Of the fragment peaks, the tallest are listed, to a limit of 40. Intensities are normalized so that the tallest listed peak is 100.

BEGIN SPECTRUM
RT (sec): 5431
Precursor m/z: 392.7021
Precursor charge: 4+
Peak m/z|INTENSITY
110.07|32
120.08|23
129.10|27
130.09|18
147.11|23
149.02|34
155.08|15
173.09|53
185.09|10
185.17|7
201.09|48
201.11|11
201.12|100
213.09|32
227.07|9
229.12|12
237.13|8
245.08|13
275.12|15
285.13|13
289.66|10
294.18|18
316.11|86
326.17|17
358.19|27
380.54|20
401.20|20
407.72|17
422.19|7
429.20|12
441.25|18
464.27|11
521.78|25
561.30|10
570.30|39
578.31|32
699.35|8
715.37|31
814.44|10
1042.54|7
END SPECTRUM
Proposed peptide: AEDIPDLVHHFFK - 0.99
Molecular formula: C74H106N18O20; Monoisotopic mass: 1566.7831 Da; Mass error: -2.4 ppm; Share of listed intensity explained: 93%; Bonds covered: 11 of 12; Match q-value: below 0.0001; Protein match: DNA-binding transcriptional regulator NtrC (ntrC, A0A3G8M5N9); Residues: 314-326; Measured neutral mass: 1566.779 Da; Order taken from the database: A1-E2
Fragment assignments: 147.11: y1 | 294.18: y2 | 441.25: y3 | 578.31: y4 | 289.66: y4 2+ | 715.37: y5 | 358.19: y5 2+ | 814.44: y6 | 407.72: y6 2+ | 464.27: y7 2+ | 1042.54: y8 | 521.78: y8 2+ | 570.30: y9 2+ | 380.54: y9 3+ | 201.09: b2 | 316.11: b3 | 429.20: b4 | 129.10: y1-H2O | 130.09: y1-NH3 | 561.30: y9-H2O 2+ | 173.09: a2 | 401.20: a4 | 185.09: int(PD-CO) | 201.12: int(DI-CO) | 213.09: int(PD) | 227.07: int(ED-H2O) | 229.12: int(DI) | 237.13: int(VH) | 245.08: int(ED) | 275.12: int(HH) | 285.13: int(HF) | 326.17: int(DIP) | 422.19: int(HHF) | 699.35: int(PDLVHH) | 110.07: immonium H | 120.08: immonium F

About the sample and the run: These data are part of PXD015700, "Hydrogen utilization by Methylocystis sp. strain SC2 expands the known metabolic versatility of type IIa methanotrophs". Origin (species): Methylocystis hydrogenophila. The sample: strain: SC2; material: cells. Digest: trypsin. Recorded on Q Exactive.